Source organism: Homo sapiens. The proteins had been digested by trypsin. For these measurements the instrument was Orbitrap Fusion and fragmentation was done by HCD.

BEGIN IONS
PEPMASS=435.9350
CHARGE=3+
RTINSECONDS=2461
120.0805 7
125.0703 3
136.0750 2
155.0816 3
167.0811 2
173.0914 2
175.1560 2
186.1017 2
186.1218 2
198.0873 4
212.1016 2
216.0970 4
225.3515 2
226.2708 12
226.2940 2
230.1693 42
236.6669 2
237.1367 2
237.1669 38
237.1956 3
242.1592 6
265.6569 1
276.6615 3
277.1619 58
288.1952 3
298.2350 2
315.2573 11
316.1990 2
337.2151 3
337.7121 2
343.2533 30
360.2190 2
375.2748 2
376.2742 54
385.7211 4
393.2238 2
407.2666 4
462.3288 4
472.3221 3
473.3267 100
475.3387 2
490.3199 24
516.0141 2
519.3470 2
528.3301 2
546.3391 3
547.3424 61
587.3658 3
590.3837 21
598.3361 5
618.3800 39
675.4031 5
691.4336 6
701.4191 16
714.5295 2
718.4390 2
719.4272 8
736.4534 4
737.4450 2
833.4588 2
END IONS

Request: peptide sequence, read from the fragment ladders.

Neutral mass 1304.783 Da (precursor m/z 435.9350, 3+).

Starting from water plus a proton (19.018), the y series reads from the C-terminus:
y1 376.2742: +357.2564 = K(+229.16)
y2 473.3267: +97.0525 = P
y3 587.3658: +114.0391 = N
MH+ exceeds the last y ion by 718.42, corresponding to a stretch that the mass alone does not identify

Reading the b ions from the N-terminus, with a proton (1.007) as the start:
b1 343.2533: +342.2460 = L/I with the terminal +229.16
b2 490.3199: +147.0666 = F
b3 547.3424: +57.0225 = G
b4 618.3800: +71.0376 = A
b5 719.4272: +101.0472 = T
Gap between the last b ion and the whole peptide (MH+, less water): 568.35 = a stretch that the mass alone does not identify

[TMT6plex]-LFGATNPK[TMT6plex], calculated mass 1304.786 Da, is the peptide that was matched. The masses do not tell L from I, so that choice is not read from the ladders.

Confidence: 99%
Peak labels:
* 120.0805 = imm. F
* 155.0816 = internal AT-H2O
* 173.0914 = internal AT
* 198.0873 = internal TN-H2O
* 212.1016 = internal NP
* 216.0970 = internal TN
* 230.1693 = tag ion
* 237.1669 = y2^2
* 315.2573 = a1
* 343.2533 = b1
* 376.2742 = y1
* 462.3288 = a2
* 473.3267 = y2
* 490.3199 = b2
* 519.3470 = a3
* 547.3424 = b3
* 587.3658 = y3
* 590.3837 = a4
* 618.3800 = b4
* 691.4336 = a5
* 701.4191 = b5-H2O
* 719.4272 = b5